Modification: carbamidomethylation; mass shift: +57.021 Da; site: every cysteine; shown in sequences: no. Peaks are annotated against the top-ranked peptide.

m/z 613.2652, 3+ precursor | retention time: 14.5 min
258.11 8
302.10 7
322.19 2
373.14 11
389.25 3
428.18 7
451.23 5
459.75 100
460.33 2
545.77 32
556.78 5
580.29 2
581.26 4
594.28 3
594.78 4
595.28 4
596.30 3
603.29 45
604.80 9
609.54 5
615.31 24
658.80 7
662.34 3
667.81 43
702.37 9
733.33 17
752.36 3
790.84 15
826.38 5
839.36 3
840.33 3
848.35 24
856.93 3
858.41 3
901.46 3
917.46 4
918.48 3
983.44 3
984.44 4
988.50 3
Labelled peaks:
| m/z | ion |
|---|---|
| 459.75 | y8++ |
| 603.29 | y11++ |
| 667.81 | y12++ |
| 545.77 | y10++ |
| 848.35 | y15++ |
| 733.33 | y13++ |
| 790.84 | y14++ |
| 373.14 | b4+ |
| 258.11 | b3+ |
| 658.80 | y12-H2O++ |
| 302.10 | int. ADD |
| 451.23 | y8-NH3++ |
| 595.28 | y11-NH3++ iso1 |
| 594.78 | y11-NH3++ |
| 901.46 | y8-NH3+ |
| 839.36 | y15-H2O++ |
| 594.28 | y11-H2O++ |
| 662.34 | y5-NH3+ |
Possible identities:
1) AADDMEN[Deamidated]GDPAAYANRR - good
PTMs: deamidation on N7; Elemental formula: C73H112N24O30S; Species: Myxococcus xanthus; Neutral mass: 1836.774 Da

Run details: The sample derives from Myxococcus xanthus DK 1622. Conditions of this sample: strain: DK1622 background; material: cells. Protein digestion was performed with trypsin. Acquisition details: instrument Orbitrap Exploris 480, fragmentation HCD.